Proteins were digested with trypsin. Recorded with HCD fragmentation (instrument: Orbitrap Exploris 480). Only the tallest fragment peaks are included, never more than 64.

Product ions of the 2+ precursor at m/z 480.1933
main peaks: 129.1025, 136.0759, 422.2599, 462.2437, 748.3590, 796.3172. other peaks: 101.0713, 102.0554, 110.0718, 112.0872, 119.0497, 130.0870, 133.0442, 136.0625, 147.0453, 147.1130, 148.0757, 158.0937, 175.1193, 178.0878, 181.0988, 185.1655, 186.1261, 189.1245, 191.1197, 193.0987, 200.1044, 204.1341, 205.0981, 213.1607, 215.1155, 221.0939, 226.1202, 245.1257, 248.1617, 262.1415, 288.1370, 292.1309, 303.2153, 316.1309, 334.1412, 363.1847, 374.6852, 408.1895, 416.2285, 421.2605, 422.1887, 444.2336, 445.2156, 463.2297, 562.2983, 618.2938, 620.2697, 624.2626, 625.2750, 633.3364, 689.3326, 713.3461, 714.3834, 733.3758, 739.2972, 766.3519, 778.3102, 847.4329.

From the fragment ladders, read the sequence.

Neutral mass 958.372 Da (precursor m/z 480.1933, 2+).

Reading from the C-terminal end, the y series starts at water plus a proton (19.018):
y1 147.1130: +128.0952 = K
y2 248.1617: +101.0487 = T
y3 408.1895: +160.0278 = C(+57.02)
y5 624.2626: +216.0731 = maybe D + T, or E + S; order not shown
y6 739.2972: +115.0346 = D
y7 796.3172: +57.0200 = G
Intact peptide (MH+) less the final y ion: 163.06 = Y

Reading, N- to C-terminus: YGD(216.0731 Da)C(cam)TK (unresolved stretches are given as masses).

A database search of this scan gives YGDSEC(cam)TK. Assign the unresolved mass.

216.0731 = SE (calculated 216.075)
Its calculated mass is 958.370 Da, and the precursor gives 958.372.

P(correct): 99%
Peaks accounted for: {"imm. Y": 136.0759, "y7": 796.3172, "y1-18": 129.1025, "y1": 147.1130, "y5": 624.2626, "y6": 739.2972, "y1-17": 130.0870, "y3": 408.1895, "a2": 193.0987, "b2": 221.0939, "y2": 248.1617, "imm. E": 102.0554, "imm. C(cam)": 133.0442, "y7-18": 778.3102}